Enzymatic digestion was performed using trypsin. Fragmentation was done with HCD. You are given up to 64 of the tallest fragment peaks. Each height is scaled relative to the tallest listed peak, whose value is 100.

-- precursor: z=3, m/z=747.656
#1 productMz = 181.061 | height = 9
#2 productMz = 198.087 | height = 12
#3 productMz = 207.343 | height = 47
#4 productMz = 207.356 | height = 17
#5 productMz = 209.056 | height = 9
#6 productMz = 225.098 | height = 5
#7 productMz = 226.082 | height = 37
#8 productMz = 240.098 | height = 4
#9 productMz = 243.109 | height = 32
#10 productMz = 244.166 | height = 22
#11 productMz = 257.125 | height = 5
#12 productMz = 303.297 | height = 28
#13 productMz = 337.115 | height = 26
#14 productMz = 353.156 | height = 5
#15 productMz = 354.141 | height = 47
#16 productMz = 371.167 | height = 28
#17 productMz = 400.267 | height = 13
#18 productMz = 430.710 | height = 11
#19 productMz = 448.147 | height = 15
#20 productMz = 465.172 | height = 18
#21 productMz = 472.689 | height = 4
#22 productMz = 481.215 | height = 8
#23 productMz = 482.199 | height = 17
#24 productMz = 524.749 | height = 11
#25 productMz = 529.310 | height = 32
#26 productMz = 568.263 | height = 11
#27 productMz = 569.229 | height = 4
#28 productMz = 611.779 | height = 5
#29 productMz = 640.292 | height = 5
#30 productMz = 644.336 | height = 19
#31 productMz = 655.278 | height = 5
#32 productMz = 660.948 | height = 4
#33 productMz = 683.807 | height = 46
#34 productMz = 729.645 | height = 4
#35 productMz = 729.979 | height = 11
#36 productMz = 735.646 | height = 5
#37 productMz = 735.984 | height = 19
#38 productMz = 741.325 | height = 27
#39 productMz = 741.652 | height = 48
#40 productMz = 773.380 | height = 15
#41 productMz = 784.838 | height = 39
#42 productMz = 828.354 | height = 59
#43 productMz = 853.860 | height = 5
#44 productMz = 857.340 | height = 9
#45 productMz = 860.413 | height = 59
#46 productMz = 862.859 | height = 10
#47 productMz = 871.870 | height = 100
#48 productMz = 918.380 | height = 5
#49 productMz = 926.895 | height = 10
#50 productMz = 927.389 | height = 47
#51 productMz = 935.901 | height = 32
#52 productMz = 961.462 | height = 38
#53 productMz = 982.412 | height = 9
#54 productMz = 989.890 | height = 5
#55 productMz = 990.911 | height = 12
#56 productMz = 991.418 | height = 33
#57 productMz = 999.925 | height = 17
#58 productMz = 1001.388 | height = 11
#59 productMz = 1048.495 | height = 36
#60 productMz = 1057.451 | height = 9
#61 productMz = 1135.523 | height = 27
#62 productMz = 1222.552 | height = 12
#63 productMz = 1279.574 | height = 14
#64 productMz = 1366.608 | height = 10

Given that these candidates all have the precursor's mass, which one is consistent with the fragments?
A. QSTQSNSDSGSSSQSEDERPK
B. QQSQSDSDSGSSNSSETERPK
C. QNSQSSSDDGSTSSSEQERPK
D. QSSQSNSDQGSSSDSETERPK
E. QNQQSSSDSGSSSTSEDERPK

E. Matched b and y fragment ions: 7 for A, 4 for B, 5 for C, 12 for D and 26 for E.

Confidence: secure
Matched peaks: 225.098 [b2-H2O], 226.082 [b2-NH3], 243.109 [b2], 244.166 [y2], 257.125 [int(QQ)], 353.156 [b3-H2O], 354.141 [b3-NH3], 371.167 [b3], 400.267 [y3], 430.710 [y7 2+], 481.215 [b4-H2O], 482.199 [b4-NH3], 524.749 [y9 2+], 529.310 [y4], 568.263 [y10 2+], 569.229 [b5-NH3], 611.779 [y11 2+], 640.292 [y12 2+], 644.336 [y5], 655.278 [b6-H2O], 683.807 [y13 2+], 741.325 [y14 2+], 741.652 [precursor-H2O 3+], 773.380 [y6], 784.838 [y15 2+], 828.354 [y16 2+], 857.340 [b8-H2O], 860.413 [y7], 862.859 [y17-H2O 2+], 871.870 [y17 2+], 926.895 [y18-H2O 2+], 927.389 [y18-NH3 2+], 935.901 [y18 2+], 961.462 [y8], 991.418 [y19-NH3 2+], 999.925 [y19 2+], 1001.388 [b10-H2O], 1048.495 [y9], 1135.523 [y10], 1222.552 [y11], 1279.574 [y12], 1366.608 [y13]